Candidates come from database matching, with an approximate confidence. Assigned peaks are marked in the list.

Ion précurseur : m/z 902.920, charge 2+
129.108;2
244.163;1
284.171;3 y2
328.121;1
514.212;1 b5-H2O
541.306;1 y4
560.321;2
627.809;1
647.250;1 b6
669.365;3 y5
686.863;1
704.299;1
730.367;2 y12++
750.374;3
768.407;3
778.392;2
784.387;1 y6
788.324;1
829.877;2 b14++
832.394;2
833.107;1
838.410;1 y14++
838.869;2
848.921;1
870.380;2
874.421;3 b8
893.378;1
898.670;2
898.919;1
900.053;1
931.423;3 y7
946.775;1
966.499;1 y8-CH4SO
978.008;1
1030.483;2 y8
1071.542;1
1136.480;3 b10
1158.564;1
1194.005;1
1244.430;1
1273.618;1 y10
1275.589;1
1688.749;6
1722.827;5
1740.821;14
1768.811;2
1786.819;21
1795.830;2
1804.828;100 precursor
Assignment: ESESVDKVM[+15.9949]DQKEHK, fairly high
Modifications: oxidation on M9; Molecular formula: C73H121N21O30S; Monoisotopic mass: 1803.8309 Da; Share of listed intensity explained: 59%; Cleavages seen: 11 of 14; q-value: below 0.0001; Source protein: Heterogeneous nuclear ribonucleoprotein D0 (HNRNPD, Q14103); Position in protein: 147-161; Order not shown by the fragments: S2-E3, S4-V5, K12-E13

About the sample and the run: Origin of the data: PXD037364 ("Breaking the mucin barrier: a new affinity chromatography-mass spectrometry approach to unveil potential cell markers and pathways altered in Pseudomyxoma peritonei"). The study's record names Homo sapiens and Trypanosoma cruzi cruzi. The protease here was trypsin. Instrument for these spectra: TripleTOF 6600.